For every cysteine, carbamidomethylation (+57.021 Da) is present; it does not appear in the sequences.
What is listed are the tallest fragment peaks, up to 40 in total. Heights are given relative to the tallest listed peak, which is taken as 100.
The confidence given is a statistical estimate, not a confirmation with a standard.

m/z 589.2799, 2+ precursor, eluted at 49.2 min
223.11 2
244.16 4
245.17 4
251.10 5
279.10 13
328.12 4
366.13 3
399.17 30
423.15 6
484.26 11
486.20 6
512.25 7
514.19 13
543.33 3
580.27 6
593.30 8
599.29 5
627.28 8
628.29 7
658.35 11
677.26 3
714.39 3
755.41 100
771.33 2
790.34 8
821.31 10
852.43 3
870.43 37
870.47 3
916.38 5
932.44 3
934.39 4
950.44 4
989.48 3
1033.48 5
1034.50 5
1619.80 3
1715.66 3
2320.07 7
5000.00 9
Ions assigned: 223.11 internal SY-CO, 244.16 y2+, 251.10 internal SY, 279.10 internal YD, 328.12 internal DPD, 366.13 internal SYD, 399.17 internal PDW, 423.15 b4+, 512.25 internal PDWI, 514.19 internal DPDW, 543.33 y4+, 580.27 p-H2O++, 658.35 y5+, 755.41 y6+, 821.31 b7+, 852.43 y7-H2O+, 870.43 y7+, 916.38 b8-H2O+, 934.39 b8+
Proposed sequence: GSYDPDWIPK (0.99)
Elemental formula: C55H76N12O17; Calculated mass: 1176.5451 Da; Intensity explained: 71%; Bonds covered: 6 of 9; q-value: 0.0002; Measured neutral mass: 1176.545 Da; Order not fixed by the main ion series: G1-Y3, P9-K10

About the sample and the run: The sample under study is from Adineta vaga. Sample conditions: material: whole animal soluble protein extract. The protease here was trypsin. Spectra were acquired on timsTOF Pro.